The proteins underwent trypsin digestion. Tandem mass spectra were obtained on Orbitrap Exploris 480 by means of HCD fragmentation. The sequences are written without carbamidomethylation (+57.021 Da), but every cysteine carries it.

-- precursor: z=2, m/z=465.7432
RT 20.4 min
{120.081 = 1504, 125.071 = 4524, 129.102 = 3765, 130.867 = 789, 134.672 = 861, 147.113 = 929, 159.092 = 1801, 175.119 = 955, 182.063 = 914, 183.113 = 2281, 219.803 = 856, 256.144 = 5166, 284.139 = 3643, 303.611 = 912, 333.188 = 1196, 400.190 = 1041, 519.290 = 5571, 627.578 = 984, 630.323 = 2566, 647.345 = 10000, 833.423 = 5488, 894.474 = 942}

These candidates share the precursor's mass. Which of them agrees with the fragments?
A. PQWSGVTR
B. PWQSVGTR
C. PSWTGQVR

B, sequence PWQSVGTR. Ion types: b and y; matched: 3 for A, 6 for B and 2 for C.

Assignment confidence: confident
Peaks accounted for: 159.092 is immonium W | 175.119 is y1 | 256.144 is a2 | 284.139 is b2 | 333.188 is y3 | 519.290 is y5 | 630.323 is y6-NH3 | 647.345 is y6 | 833.423 is y7